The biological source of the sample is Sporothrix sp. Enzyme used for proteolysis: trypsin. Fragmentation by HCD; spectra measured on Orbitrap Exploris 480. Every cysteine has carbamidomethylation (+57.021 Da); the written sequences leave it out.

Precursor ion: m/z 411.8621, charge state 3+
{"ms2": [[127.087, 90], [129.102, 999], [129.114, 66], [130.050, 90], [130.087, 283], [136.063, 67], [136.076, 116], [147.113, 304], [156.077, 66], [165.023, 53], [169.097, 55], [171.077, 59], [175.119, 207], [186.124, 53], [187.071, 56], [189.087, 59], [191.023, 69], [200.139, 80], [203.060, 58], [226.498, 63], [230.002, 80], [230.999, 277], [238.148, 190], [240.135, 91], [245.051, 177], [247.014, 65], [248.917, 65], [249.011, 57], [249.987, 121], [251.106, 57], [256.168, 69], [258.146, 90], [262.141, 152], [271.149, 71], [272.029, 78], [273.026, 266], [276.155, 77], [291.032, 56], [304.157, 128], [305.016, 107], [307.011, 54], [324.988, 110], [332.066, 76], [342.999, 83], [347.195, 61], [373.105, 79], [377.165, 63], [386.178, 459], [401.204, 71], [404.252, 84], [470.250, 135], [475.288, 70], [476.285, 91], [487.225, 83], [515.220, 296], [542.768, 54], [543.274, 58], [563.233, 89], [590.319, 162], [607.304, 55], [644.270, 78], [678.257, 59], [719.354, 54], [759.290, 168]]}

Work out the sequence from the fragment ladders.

The precursor appears at m/z 411.8621 with charge 3+; its neutral mass is 1232.564 Da.

y ladder, starting at 19.018 for water plus a proton, read from the C-terminus:
y1 147.113: +128.095 = K
y2 276.155: +129.042 = E
y3 404.252: +128.097 = K
y4 475.288: +71.036 = A
y5 590.319: +115.031 = D
y6 719.354: +129.035 = E
End of the y ladder to MH+: 514.22 = a gap (residues unknown)

b ions read from the N-terminal end; the starting point is a proton (1.007):
b2 271.149: +270.142 = possibly N + R (order not shown)
b3 386.178: +115.029 = D
b4 515.220: +129.042 = E
b5 644.270: +129.050 = E
b6 759.290: +115.020 = D

Together the steps give [270.142]DEEDAKEK, with each open stretch written as its mass.

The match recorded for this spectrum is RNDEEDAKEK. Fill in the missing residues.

270.142: RN, 270.144 by calculation
Whole peptide: calculated 1232.563 Da, measured 1232.564.

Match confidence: confident
What each peak is: 129.102 [y1-H2O], 129.114 [a1], 130.087 [y1-NH3], 147.113 [y1], 238.148 [y4++], 258.146 [y2-H2O], 271.149 [b2], 276.155 [y2], 386.178 [b3], 404.252 [y3], 475.288 [y4], 487.225 [a4], 515.220 [b4], 590.319 [y5], 644.270 [b5], 719.354 [y6], 759.290 [b6]